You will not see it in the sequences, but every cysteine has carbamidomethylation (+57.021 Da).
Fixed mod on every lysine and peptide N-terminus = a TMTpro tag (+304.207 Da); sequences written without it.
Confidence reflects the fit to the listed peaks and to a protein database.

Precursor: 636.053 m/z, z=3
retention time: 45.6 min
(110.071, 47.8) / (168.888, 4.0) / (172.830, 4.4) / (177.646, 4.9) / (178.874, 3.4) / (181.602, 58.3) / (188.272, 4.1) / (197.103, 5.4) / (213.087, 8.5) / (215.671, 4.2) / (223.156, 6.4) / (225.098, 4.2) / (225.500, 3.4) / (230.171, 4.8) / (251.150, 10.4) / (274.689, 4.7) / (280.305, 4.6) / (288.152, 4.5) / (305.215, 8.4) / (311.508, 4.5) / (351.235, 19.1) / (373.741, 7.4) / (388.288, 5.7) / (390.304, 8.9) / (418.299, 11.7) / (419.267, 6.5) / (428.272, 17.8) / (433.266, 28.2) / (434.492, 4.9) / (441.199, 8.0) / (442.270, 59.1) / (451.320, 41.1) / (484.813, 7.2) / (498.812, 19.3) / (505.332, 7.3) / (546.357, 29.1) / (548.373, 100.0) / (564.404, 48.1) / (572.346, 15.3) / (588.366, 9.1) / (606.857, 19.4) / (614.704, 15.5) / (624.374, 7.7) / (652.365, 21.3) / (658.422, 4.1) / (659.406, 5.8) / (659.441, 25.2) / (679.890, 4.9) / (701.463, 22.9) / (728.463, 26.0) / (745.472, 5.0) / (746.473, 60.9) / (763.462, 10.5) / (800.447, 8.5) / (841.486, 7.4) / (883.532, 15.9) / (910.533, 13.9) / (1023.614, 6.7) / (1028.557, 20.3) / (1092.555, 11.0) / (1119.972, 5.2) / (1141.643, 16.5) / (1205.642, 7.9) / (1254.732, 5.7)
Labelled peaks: 451.320: y1 +K, 548.373: y2 +P, 274.689: y2²⁺, 763.462: y4 +SQ, 910.533: y5 +F, 1023.614: y6 +L, 546.357: b2 +QI, 659.441: b3 +I, 746.473: b4 +S, 883.532: b5 +H, 442.270: b5²⁺, 498.812: b6²⁺ +L, 572.346: b7²⁺ +F, 679.890: b9²⁺ +SQ, 658.422: y3-H2O, 659.406: y3-NH3, 728.463: b4-H2O, 606.857: b8-H2O²⁺, 197.103: int(SH-CO), 223.156: int(HL-CO), 225.098: int(SH), 251.150: int(HL), 110.071: imm H, 305.215: whole tag
Top candidate: QIISHLFSQPK
Confidence in the match: very strong
Alternative assignments: n/a
Modifications: only the fixed ones
Molecular formula: C76[13C]14H146N18[15N]4O22
Calculated mass: 1905.1333 Da
Intensity explained: 54%
Protein's organism: Mus musculus
Precursor neutral mass: 1905.137 Da
Residues whose order the peaks leave open: Q1-I2, S8-Q9

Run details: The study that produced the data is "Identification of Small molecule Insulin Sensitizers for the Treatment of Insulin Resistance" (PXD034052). Species of origin: Mus musculus. Recorded for this sample: multiplex: pooled TMTpro-16plex channels of mixed experimental conditions. Enzymatic digestion was performed using trypsin. Data were collected with HCD fragmentation on Orbitrap Eclipse.